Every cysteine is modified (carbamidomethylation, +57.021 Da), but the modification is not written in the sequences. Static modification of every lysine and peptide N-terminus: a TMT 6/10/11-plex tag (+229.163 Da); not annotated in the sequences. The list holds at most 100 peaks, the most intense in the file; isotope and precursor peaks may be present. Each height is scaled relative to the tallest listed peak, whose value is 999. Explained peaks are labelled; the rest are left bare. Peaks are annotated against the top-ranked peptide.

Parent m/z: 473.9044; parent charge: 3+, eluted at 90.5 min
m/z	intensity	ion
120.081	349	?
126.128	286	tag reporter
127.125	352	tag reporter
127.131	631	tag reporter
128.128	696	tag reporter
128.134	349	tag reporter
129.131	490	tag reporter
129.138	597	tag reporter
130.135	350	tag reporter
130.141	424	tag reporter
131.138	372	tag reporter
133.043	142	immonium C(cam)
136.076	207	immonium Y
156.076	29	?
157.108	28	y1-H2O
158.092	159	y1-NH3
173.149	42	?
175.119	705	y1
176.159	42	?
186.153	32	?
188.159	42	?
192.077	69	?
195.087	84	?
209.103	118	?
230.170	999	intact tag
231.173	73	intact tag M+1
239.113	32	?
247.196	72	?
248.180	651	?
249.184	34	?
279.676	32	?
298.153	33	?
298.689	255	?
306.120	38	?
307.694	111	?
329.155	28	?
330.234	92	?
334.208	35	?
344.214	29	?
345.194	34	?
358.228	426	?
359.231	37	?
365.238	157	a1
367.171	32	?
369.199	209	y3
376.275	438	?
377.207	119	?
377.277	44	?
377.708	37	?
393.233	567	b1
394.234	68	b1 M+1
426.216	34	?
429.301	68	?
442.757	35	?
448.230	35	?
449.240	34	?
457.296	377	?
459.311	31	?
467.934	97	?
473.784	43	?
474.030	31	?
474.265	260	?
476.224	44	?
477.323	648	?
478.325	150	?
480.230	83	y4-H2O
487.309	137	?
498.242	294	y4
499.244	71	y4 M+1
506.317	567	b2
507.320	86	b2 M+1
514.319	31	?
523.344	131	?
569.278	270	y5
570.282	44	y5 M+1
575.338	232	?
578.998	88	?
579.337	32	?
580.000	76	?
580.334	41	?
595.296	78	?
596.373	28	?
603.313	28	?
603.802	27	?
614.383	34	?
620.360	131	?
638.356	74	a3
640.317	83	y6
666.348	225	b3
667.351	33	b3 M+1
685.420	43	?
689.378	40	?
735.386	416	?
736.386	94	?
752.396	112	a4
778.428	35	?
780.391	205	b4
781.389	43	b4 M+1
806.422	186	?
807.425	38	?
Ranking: {"YLCNAAEGHR": 0.99}
Formula: C57[13C]4H95N18[15N]O18S
Theoretical neutral mass: 1418.6928 Da
Intensity explained: 58%
Cleavages seen: 8 of 9
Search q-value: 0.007
Source protein: Ankyrin repeat domain-containing protein 50 (ANKRD50, Q9ULJ7)
Position in protein: 425-434
Neutral mass: 1418.691 Da
Looks chimeric with: QVYDAHTK (3+, m/z 473.94): y1 376.275, b2 457.296, y2 477.323, y3 614.383, b3 620.360, y4 685.420, b4 735.386, b5 806.422

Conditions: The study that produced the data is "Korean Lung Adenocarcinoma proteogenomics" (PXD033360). This sample is of Homo sapiens origin. Experimental condition: material: lung tissue; clinical group: never-smoker lung adenocarcinoma without EGFR or ALK alteration; extract: tryptic peptides, high-pH reversed-phase fraction, global proteome; fraction: 14. enzyme=trypsin. Instrument and fragmentation method: Q Exactive, HCD.